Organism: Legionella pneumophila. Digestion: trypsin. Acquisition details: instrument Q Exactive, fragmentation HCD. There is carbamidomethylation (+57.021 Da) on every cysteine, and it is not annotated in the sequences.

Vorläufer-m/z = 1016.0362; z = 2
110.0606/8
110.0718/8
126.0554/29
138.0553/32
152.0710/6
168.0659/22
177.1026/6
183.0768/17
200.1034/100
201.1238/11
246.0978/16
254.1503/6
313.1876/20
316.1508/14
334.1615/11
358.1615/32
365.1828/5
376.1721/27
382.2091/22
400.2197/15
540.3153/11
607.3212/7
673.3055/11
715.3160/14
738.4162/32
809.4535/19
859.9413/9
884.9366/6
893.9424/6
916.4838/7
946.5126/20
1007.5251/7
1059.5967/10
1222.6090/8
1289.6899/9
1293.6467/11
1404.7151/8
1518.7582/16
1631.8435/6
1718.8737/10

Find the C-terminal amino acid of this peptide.
The residue is leucine or isoleucine (L/I).

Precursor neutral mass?
First m/z − 1.00728, then × 2: 2030.058 Da.

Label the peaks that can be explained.
y5	540.32
y7 +PT	738.42
y8 +A	809.45
y9 +H	946.51
y10 +I	1059.60
y12 +TE	1289.69
y13 +D	1404.72
y14 +N	1518.76
y15 +L	1631.84
y16 +S	1718.87
y16 2+	859.94
y17 2+ +I	916.48
b2 +AQ	200.10
b3 +I	313.19
b4 +S	400.22
b11	1222.61
b12 +A	1293.65
b17 2+	893.94
b2-NH3	183.08
b4-H2O	382.21
b17-H2O 2+	884.94
prec-NH3 2+	1007.53
internal-IS	201.12
internal-PTHGTI	607.32
immonium H	110.07

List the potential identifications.
AQISLNDTEIHAPTHGTIL
Confidence: 99%

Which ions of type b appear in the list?
b2, b3, b4, b11, b12 and b17.

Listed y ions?
y5, y7, y8, y9, y10, y12, y13, y14, y15, y16 and y17.

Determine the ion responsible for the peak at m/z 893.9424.
m/z 893.9424 is b17 2+: the first 17 residues (AQISLNDTEIHAPTHGT), charge 2+.